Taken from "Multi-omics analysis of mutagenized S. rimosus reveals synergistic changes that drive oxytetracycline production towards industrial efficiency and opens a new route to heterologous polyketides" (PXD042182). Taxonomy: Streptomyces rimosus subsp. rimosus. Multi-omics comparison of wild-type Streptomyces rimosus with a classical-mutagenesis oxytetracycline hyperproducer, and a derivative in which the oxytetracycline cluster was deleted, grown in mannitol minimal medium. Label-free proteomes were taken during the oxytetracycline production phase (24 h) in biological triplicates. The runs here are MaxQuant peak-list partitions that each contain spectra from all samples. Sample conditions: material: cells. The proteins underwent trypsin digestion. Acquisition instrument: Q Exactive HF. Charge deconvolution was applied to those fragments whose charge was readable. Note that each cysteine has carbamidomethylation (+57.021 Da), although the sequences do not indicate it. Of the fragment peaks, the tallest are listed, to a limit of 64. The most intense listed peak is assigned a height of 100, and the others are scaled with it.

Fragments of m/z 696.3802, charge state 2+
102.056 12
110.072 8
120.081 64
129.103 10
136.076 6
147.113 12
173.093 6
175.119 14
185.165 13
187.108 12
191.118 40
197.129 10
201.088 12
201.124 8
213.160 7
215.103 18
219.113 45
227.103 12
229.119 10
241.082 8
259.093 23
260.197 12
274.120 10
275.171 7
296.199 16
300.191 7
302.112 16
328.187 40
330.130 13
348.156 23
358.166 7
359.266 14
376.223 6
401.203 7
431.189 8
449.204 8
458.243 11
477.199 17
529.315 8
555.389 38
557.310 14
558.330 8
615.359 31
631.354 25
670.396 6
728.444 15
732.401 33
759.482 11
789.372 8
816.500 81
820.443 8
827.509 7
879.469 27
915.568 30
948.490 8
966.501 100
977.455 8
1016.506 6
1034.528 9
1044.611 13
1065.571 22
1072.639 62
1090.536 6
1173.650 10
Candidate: FAEEVGGFPVVLK
Confidence: confident, 99%
Modified residues: none
Molecular formula: C67H102N14O18
Error: -2.7 ppm
Intensity explained: 40%
Bond coverage: 9 of 12
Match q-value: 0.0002
Protein match: N5-carboxyaminoimidazole ribonucleotide synthase (purK, A0ABY3Z505)
Residues: 132-144
Protein's organism: Streptomyces rimosus
Measured neutral mass: 1390.746 Da
Residues the ladder does not order: F1-A2, G7-F8, P9-V10
Marked peaks:
m/z 147.113: y1
m/z 260.197: y2
m/z 359.266: y3
m/z 555.389: y5
m/z 759.482: y7
m/z 816.500: y8
m/z 915.568: y9
m/z 1044.611: y10
m/z 1173.650: y11
m/z 219.113: b2
m/z 348.156: b3
m/z 477.199: b4
m/z 129.103: y1-H2O
m/z 191.118: a2
m/z 449.204: a4
m/z 296.199: int PVV
m/z 330.130: int AEE
m/z 102.056: immonium E
m/z 120.081: immonium F